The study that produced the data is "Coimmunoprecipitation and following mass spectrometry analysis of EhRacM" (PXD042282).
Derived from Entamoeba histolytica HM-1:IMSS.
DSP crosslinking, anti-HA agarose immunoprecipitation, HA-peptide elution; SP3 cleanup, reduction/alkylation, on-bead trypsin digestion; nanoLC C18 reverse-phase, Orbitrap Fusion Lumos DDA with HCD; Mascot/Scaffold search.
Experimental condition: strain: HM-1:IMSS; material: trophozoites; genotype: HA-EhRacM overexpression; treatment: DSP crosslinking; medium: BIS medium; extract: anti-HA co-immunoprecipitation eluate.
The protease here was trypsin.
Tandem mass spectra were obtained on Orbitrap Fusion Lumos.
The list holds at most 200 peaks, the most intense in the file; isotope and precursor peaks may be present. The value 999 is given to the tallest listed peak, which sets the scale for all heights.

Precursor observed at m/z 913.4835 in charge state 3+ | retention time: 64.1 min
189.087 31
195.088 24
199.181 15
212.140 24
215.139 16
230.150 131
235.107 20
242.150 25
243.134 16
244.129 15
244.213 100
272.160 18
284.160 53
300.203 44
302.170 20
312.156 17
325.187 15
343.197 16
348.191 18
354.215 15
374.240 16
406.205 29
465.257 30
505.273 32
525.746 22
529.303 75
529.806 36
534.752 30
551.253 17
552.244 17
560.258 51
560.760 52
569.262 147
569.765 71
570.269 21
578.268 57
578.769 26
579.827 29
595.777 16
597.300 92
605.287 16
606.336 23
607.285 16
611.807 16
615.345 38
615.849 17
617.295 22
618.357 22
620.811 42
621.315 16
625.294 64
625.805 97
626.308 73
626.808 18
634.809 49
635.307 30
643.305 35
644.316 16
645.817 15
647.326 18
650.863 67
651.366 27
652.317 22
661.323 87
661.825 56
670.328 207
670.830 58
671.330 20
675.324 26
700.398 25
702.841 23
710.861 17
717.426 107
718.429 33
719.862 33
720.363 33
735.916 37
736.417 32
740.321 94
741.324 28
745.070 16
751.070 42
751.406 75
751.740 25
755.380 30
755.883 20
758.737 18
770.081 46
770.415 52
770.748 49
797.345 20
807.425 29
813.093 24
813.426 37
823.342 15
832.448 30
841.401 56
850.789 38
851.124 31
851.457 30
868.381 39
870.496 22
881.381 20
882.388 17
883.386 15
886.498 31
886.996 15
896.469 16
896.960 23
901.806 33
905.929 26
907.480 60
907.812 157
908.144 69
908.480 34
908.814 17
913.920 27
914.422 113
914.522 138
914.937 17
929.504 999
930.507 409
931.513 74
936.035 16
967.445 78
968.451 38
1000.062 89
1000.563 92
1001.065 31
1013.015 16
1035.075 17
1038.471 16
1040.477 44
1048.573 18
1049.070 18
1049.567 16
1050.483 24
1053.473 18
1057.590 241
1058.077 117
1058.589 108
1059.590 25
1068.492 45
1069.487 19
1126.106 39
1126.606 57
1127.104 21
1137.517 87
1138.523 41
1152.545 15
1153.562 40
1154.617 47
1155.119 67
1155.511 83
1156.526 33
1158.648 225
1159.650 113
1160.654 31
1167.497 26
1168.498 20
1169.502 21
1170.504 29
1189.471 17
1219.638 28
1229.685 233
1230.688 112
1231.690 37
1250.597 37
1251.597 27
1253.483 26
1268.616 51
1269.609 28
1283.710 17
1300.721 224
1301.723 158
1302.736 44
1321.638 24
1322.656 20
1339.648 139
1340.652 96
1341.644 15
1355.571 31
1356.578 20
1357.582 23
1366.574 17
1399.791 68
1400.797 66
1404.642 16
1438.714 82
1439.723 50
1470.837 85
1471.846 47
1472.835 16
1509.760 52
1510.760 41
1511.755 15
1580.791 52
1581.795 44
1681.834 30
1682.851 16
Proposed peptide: STLEGHN[Deamidated]GAVTSIAVAATKPDVLVSGSR
Certainty: 99%
Modifications: deamidation on N7
Precursor mass error: +1.5 ppm
Share of listed intensity explained: 78%
Backbone bonds with an ion: 23 of 27
Measured neutral mass: 2737.429 Da
Residues whose order the peaks leave open: S1-T2, S25-R28
Annotated peaks: [(406.205, "y4+"), (505.273, "y5+"), (618.357, "y6+"), (717.426, "y7+"), (832.448, "y8+"), (929.504, "y9+"), (465.257, "y9++"), (1057.590, "y10+"), (529.303, "y10++"), (1158.648, "y11+"), (579.827, "y11++"), (1229.685, "y12+"), (615.345, "y12++"), (1300.721, "y13+"), (650.863, "y13++"), (1399.791, "y14+"), (700.398, "y14++"), (1470.837, "y15+"), (735.916, "y15++"), (886.498, "y18++"), (936.035, "y19++"), (1000.062, "y21++"), (1126.106, "y23++"), (1154.617, "y24++"), (813.093, "y25+++"), (850.789, "y26+++"), (189.087, "b2+"), (302.170, "b3+"), (625.294, "b6+"), (740.321, "b7+"), (797.345, "b8+"), (868.381, "b9+"), (967.445, "b10+"), (1068.492, "b11+"), (534.752, "b11++"), (578.268, "b12++"), (1268.616, "b13+"), (634.809, "b13++"), (1339.648, "b14+"), (670.328, "b14++"), (1438.714, "b15+"), (719.862, "b15++"), (1509.760, "b16+"), (755.380, "b16++"), (1580.791, "b17+"), (1681.834, "b18+"), (606.336, "y12-H2O++"), (1048.573, "y22-H2O++"), (284.160, "b3-H2O+"), (607.285, "b6-H2O+"), (1050.483, "b11-H2O+"), (525.746, "b11-H2O++"), (1137.517, "b12-H2O+"), (569.262, "b12-H2O++"), (1250.597, "b13-H2O+"), (625.805, "b13-H2O++"), (1321.638, "b14-H2O+"), (661.323, "b14-H2O++"), (710.861, "b15-H2O++"), (896.469, "b19-H2O++"), (896.960, "b19-NH3++"), (597.300, "a6+"), (907.480, "precursor-H2O+++"), (907.812, "precursor-NH3+++"), (195.088, "int(GH)"), (212.140, "int(TK-H2O)"), (215.139, "int(TL)"), (230.150, "int(TK)"), (242.150, "int(AVA)"), (243.134, "int(LE)"), (244.129, "int(AAT)"), (272.160, "int(AVT)"), (312.156, "int(PDV)"), (343.197, "int(VAAT)"), (529.806, "y10++ M+1"), (569.765, "b12-H2O++ M+1"), (570.269, "b12-H2O++ M+2"), (578.769, "b12++ M+1"), (615.849, "y12++ M+1"), (626.308, "b13-H2O++ M+1"), (626.808, "b13-H2O++ M+2"), (635.307, "b13++ M+1"), (651.366, "y13++ M+1"), (661.825, "b14-H2O++ M+1"), (670.830, "b14++ M+1"), (671.330, "b14++ M+2"), (718.429, "y7+ M+1"), (720.363, "b15++ M+1"), (736.417, "y15++ M+1"), (741.324, "b7+ M+1"), (755.883, "b16++ M+1"), (813.426, "y25+++ M+1"), (851.124, "y26+++ M+1"), (851.457, "y26+++ M+2"), (886.996, "y18++ M+1"), (908.144, "precursor-NH3+++ M+1"), (908.480, "precursor-NH3+++ M+2"), (908.814, "precursor-NH3+++ M+3"), (930.507, "y9+ M+1"), (931.513, "y9+ M+2"), (968.451, "b10+ M+1"), (1000.563, "y21++ M+1"), (1001.065, "y21++ M+2"), (1049.070, "y22-H2O++ M+1"), (1049.567, "y22-H2O++ M+2"), (1058.589, "y10+ M+1"), (1059.590, "y10+ M+2"), (1069.487, "b11+ M+1"), (1126.606, "y23++ M+1"), (1127.104, "y23++ M+2"), (1138.523, "b12-H2O+ M+1"), (1155.119, "y24++ M+1"), (1159.650, "y11+ M+1"), (1160.654, "y11+ M+2"), (1230.688, "y12+ M+1"), (1231.690, "y12+ M+2"), (1251.597, "b13-H2O+ M+1"), (1269.609, "b13+ M+1"), (1301.723, "y13+ M+1"), (1302.736, "y13+ M+2"), (1340.652, "b14+ M+1"), (1400.797, "y14+ M+1"), (1439.723, "b15+ M+1"), (1471.846, "y15+ M+1"), (1510.760, "b16+ M+1"), (1511.755, "b16+ M+2"), (1581.795, "b17+ M+1"), (1682.851, "b18+ M+1")]